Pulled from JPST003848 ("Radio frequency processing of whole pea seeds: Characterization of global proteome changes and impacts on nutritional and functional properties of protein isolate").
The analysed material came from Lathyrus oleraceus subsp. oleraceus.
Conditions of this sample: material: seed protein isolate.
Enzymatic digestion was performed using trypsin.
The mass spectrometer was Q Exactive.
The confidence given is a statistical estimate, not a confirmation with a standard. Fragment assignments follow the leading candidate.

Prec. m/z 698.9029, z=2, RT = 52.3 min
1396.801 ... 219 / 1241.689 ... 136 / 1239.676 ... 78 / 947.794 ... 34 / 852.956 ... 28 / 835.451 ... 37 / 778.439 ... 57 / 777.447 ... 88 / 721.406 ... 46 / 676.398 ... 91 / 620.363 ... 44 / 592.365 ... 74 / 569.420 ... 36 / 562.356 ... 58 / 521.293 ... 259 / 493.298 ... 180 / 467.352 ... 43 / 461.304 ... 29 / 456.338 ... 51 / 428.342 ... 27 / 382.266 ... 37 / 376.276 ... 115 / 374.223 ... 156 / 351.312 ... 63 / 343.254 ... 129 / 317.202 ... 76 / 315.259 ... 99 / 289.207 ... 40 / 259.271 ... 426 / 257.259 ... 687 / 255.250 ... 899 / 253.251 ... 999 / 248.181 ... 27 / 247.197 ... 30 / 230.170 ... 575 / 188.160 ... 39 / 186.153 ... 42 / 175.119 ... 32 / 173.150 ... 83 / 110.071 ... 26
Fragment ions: 230.170 is whole tag, 289.207 is a(1), 317.202 is b(1), 374.223 is b(2), 376.276 is y(1), 493.298 is a(3), 521.293 is b(3), 562.356 is y(2), 592.365 is a(4), 620.363 is b(4), 676.398 is y(4), 721.406 is b(5), 777.447 is y(5), 835.451 is b(7), 1396.801 is p
Top hit: (+229.16)-SGFVTGGWK(+229.16)
How sure: almost certain, 99%
Formula: C60[13C]8H103N13[15N]2O16; Calculated monoisotopic mass: 1395.7916 Da; Intensity explained: 33%; Cleavages seen: 7 of 8; Observed mass: 1395.791 Da; Order taken from the database: none